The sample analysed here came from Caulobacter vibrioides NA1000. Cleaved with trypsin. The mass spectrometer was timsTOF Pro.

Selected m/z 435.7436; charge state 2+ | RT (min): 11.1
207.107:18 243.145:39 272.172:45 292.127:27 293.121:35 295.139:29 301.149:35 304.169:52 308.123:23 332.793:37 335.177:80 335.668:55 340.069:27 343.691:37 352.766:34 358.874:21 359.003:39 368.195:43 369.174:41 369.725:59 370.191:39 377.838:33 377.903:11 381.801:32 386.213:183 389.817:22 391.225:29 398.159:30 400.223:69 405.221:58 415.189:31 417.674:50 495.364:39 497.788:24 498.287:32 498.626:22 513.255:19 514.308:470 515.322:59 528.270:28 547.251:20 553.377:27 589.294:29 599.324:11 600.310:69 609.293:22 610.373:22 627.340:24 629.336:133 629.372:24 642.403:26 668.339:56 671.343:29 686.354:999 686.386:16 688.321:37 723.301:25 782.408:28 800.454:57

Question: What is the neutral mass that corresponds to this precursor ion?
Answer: The expression (m/z − 1.00728) × 2 evaluates to 869.473 Da.

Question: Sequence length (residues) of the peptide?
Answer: It contains 8 residues.

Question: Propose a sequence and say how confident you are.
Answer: ALGDKNPR
Confidence: 0.99
Runners-up: none

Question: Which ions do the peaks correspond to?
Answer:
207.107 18 none
243.145 39 int(KN)
272.172 45 y(2)
292.127 27 none
293.121 35 none
295.139 29 none
301.149 35 int(GDK)
304.169 52 none
308.123 23 none
332.793 37 none
335.177 80 none
335.668 55 none
340.069 27 none
343.691 37 none
352.766 34 none
358.874 21 none
359.003 39 none
368.195 43 none
369.174 41 none
369.725 59 none
370.191 39 none
377.838 33 none
377.903 11 none
381.801 32 none
386.213 183 y(3)
389.817 22 none
391.225 29 none
398.159 30 none
400.223 69 y(7)²⁺
405.221 58 none
415.189 31 none
417.674 50 none
495.364 39 none
497.788 24 none
498.287 32 none
498.626 22 none
513.255 19 none
514.308 470 y(4)
515.322 59 none
528.270 28 none
547.251 20 none
553.377 27 none
589.294 29 none
599.324 11 none
600.310 69 none
609.293 22 none
610.373 22 none
627.340 24 none
629.336 133 y(5)
629.372 24 none
642.403 26 none
668.339 56 y(6)-H2O
671.343 29 none
686.354 999 y(6)
686.386 16 none
688.321 37 none
723.301 25 none
782.408 28 y(7)-NH3
800.454 57 none

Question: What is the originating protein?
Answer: Uncharacterized protein (CCNA_00712, A0A0H3C642), residues 92 to 99.